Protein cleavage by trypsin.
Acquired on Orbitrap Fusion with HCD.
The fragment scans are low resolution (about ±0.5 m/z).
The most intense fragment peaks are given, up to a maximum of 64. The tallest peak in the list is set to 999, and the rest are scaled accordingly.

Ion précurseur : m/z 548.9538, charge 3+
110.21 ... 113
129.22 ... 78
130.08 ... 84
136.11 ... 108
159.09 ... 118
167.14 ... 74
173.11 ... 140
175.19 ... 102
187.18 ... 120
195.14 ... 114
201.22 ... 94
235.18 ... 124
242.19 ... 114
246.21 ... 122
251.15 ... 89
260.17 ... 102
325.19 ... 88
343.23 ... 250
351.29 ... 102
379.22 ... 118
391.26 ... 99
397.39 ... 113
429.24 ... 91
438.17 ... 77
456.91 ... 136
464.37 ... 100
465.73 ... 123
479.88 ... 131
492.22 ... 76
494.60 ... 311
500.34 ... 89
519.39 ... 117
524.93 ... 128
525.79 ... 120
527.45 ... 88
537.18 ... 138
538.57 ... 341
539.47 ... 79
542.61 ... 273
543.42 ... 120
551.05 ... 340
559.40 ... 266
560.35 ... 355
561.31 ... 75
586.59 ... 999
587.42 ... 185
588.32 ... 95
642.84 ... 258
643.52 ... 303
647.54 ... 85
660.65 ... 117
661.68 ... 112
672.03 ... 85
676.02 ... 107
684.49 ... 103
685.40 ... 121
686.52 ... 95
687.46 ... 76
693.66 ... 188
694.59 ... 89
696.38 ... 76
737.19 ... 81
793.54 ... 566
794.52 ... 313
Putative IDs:
- N(+0.98)GSTIAIGHPHPSTVR (98%)
Modified residues: deamidation on N1; Molecular formula: C70H113N23O23; Theoretical neutral mass: 1643.8380 Da; Intensity explained: 43%; Bond coverage: 11 of 15; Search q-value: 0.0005; Measured neutral mass: 1643.840 Da
Ion assignments: 110.21 is imm H; 173.11 is b2; 175.19 is y1; 242.19 is b3-H2O; 260.17 is b3; 343.23 is b4-H2O; 465.73 is y8++; 494.60 is y9++; 551.05 is y10++; 559.40 is y5; 586.59 is y11++; 642.84 is y12++; 693.66 is y13++; 696.38 is y6; 737.19 is y14++; 793.54 is y7; 794.52 is y7 13C